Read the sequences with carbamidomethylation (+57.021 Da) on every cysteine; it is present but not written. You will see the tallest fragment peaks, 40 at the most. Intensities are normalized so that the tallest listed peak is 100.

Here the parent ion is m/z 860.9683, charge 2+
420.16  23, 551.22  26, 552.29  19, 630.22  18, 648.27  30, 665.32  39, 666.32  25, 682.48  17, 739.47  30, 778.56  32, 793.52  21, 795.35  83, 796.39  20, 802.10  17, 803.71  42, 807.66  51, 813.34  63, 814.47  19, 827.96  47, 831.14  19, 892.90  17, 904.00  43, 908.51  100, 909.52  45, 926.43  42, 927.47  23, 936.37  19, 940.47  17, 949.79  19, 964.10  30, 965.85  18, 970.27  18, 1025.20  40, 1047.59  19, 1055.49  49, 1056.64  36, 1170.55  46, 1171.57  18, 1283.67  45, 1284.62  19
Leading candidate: DKPKNVLIFDLGGGTF
Assignment confidence: confident, 99%
Modified residues: none; Elemental formula: C80H125N19O23; Monoisotopic mass: 1719.9196 Da; Mass error: +1.4 ppm; Intensity explained: 65%; Cleavages seen: 9 of 15; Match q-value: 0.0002; Source protein: Ribosome-associated molecular chaperone sks2 (sks2, Q10284); Position in protein: 192-207; Taxon: Schizosaccharomyces pombe; Precursor neutral mass: 1719.922 Da
Matched peaks:
420.16  23 "y5-H2O", 551.22  26 "y6", 552.29  19 "unassigned", 630.22  18 "unassigned", 648.27  30 "y7-H2O", 665.32  39 "b6-NH3", 666.32  25 "unassigned", 682.48  17 "b6", 739.47  30 "y14++", 778.56  32 "b15++", 793.52  21 "unassigned", 795.35  83 "b7", 796.39  20 "b7 13C", 802.10  17 "unassigned", 803.71  42 "y15++", 807.66  51 "unassigned", 813.34  63 "y8", 814.47  19 "y8 13C", 827.96  47 "unassigned", 831.14  19 "unassigned", 892.90  17 "unassigned", 904.00  43 "unassigned", 908.51  100 "b8", 909.52  45 "b8 13C", 926.43  42 "y9", 927.47  23 "y9 13C", 936.37  19 "unassigned", 940.47  17 "unassigned", 949.79  19 "unassigned", 964.10  30 "unassigned", 965.85  18 "unassigned", 970.27  18 "unassigned", 1025.20  40 "unassigned", 1047.59  19 "unassigned", 1055.49  49 "b9", 1056.64  36 "b9 13C", 1170.55  46 "b10", 1171.57  18 "b10 13C", 1283.67  45 "b11", 1284.62  19 "b11 13C"

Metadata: The origin of the sample is Schizosaccharomyces pombe OY26. Sample details: strain: oy26; material: whole cell lysate; extract: in-gel digest with AspN. The peptides result from digestion with Asp-N. MS instrument: LTQ Orbitrap Elite | fragmentation: CID. MS2 resolution: low (0.5 m/z tolerance).